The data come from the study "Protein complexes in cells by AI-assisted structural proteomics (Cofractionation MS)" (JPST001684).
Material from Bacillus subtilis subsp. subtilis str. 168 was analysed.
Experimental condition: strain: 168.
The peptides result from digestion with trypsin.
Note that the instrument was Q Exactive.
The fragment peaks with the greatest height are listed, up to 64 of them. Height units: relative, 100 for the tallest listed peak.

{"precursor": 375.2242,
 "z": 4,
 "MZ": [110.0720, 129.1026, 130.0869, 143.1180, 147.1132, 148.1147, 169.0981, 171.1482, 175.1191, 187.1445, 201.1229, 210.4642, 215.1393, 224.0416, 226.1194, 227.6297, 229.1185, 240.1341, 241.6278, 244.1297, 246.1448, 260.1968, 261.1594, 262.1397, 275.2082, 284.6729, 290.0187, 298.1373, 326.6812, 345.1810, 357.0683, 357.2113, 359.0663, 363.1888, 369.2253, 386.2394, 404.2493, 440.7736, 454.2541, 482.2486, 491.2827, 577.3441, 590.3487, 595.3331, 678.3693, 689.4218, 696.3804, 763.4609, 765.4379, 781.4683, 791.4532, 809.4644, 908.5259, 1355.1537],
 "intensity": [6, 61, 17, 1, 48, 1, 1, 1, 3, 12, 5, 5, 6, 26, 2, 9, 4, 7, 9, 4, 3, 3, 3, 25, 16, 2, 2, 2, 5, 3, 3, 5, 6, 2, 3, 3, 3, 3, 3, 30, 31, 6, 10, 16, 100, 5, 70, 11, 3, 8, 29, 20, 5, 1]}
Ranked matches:
#1 RTSHITIVVSEKK (very high)
Modifications: none
Precursor mass error: +0.1 ppm
Intensity explained: 77%
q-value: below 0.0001
Protein's organism: Bacillus subtilis
Order not shown by the fragments: R1-H4
Peak labels: immonium H at 110.07, y1-H2O at 129.10, y1-NH3 at 130.09, y1 at 147.11, y1 M+1 at 148.11, int(IT-CO) at 187.14, int(IT) at 215.14, b4++ at 241.63, y4++ at 246.14, y2 at 275.21, y3-H2O at 386.24, y3 at 404.25, a4 at 454.25, b4 at 482.25, y4 at 491.28, y5 at 590.35, b5 at 595.33, b6-H2O at 678.37, y6 at 689.42, b6 at 696.38, a7 at 781.47, b7-H2O at 791.45, b7 at 809.46, b8 at 908.53